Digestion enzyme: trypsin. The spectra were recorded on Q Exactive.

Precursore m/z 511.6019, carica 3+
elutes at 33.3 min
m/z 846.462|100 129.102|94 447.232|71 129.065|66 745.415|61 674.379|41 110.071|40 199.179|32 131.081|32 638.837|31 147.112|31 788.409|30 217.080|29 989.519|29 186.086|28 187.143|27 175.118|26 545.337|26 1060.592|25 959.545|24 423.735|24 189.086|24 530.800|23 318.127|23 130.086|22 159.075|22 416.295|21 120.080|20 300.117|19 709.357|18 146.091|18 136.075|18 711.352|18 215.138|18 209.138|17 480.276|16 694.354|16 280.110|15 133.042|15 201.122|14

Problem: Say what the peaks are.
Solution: y1+ +K = 147.112, y3+ +LR = 416.295, y4+ +E = 545.337, y5+ +E = 674.379, y6+ +A = 745.415, y7+ +T = 846.462, y7++ = 423.735, y8+ +L = 959.545, y8++ = 480.276, y9+ +T = 1060.592, y9++ = 530.800, y11++ +SE = 638.837, b2+ +AG = 129.065, y1-H2O+ = 129.102, y1-NH3+ = 130.086, y12-NH3++ = 694.354, internal GQ = 186.086, internal TL-CO = 187.143, internal SE-CO = 189.086, internal TL = 215.138, internal SE = 217.080, internal SET-H2O = 300.117, internal SET = 318.127

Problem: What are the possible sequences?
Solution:
* AGQSETLTAEELRK 0.99

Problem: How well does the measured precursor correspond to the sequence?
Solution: Calculated m/z 511.6020 implies an error of -0.2 ppm.